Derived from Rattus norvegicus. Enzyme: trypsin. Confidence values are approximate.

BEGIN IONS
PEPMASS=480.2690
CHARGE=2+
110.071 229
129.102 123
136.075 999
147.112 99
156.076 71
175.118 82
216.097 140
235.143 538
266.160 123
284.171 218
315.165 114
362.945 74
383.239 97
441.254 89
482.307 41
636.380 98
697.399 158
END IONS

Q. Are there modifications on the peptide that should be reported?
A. The answer is no.

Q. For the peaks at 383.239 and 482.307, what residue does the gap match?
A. Difference 99.068, in line with valine (V) (residue mass 99.068).

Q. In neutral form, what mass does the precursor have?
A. In daltons, 958.523, from (m/z − 1.00728) × 2.

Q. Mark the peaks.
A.
- y1, 147.112
- y2, 284.171
- y3, 383.239
- y4, 482.307
- y6, 697.399
- y1-H2O, 129.102
- y2-H2O, 266.160
- a2, 235.143
- int(SQ), 216.097
- int(VSQ), 315.165
- imm(H), 110.071
- imm(Y), 136.075

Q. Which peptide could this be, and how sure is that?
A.
1) YVSQVVHK: almost certain

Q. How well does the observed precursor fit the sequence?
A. Referenced to the computed m/z of 480.2691, the error is -0.2 ppm.

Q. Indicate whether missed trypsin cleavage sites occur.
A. No.

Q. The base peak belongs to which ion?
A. The ion imm(Y) accounts for m/z 136.075: the immonium ion of tyrosine.